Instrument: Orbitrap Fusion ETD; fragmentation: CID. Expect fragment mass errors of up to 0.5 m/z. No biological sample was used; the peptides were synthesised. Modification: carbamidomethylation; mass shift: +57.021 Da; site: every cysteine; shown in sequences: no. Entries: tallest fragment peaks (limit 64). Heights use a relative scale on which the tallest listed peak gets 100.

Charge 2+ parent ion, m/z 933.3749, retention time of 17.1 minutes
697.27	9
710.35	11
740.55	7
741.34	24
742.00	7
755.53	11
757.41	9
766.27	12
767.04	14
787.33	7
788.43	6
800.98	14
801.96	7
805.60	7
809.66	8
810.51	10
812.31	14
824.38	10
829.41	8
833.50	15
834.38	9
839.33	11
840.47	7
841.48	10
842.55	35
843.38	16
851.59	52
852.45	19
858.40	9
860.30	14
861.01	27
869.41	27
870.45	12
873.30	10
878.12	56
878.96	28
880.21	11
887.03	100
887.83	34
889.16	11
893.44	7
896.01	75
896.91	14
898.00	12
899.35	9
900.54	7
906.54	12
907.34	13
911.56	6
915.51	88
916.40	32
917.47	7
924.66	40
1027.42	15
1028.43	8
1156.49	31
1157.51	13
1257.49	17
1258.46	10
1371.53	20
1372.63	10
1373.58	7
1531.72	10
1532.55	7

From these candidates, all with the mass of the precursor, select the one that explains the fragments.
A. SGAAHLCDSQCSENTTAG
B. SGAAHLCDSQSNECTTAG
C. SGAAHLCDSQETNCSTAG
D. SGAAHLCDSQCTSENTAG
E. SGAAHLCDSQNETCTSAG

SGAAHLCDSQETNCSTAG (C). b and y ions matched to peaks: 9 for A, 9 for B, 15 for C, 9 for D and 11 for E.

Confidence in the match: 0.99
Matched peaks: 697.27 is b7, 710.35 is y7, 812.31 is b8, 839.33 is y8, 840.47 is y8+i, 896.01 is b17^2, 899.35 is b9, 924.66 is precursor-H2O^2, 1027.42 is b10, 1028.43 is b10+i, 1156.49 is b11, 1157.51 is b11+i, 1257.49 is b12, 1258.46 is b12+i, 1371.53 is b13, 1372.63 is b13+i